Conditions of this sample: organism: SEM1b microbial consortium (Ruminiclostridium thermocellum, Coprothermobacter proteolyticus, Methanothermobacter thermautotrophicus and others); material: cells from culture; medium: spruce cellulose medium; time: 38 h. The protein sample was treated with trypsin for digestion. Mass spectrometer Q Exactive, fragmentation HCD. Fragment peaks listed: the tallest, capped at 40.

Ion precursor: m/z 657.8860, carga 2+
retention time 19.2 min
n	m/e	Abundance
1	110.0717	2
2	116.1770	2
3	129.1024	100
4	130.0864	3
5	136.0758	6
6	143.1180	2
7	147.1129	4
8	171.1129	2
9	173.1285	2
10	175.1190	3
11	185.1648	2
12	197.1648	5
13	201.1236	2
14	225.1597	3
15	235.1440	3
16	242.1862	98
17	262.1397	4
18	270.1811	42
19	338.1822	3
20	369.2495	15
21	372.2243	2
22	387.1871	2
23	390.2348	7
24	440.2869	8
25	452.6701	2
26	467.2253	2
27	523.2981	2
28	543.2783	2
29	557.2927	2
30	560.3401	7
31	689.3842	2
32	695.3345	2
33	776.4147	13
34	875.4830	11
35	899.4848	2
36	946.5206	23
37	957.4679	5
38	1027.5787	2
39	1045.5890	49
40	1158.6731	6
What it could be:
1. (cam)-VIVAVSEGIKDK, probability 80%
Neutral mass: 1313.757 Da
Ion assignments: 129.1024 is a1, 130.0864 is y1-NH3, 143.1180 is internal VA-CO, 147.1129 is y1, 171.1129 is internal VA, 242.1862 is a2, 262.1397 is y2, 270.1811 is b2, 369.2495 is b3, 372.2243 is y3-H2O, 387.1871 is internal AVSE, 390.2348 is y3, 440.2869 is b4, 523.2981 is y10²⁺, 560.3401 is y5, 689.3842 is y6, 776.4147 is y7, 875.4830 is y8, 946.5206 is y9, 1027.5787 is y10-H2O, 1045.5890 is y10, 1158.6731 is y11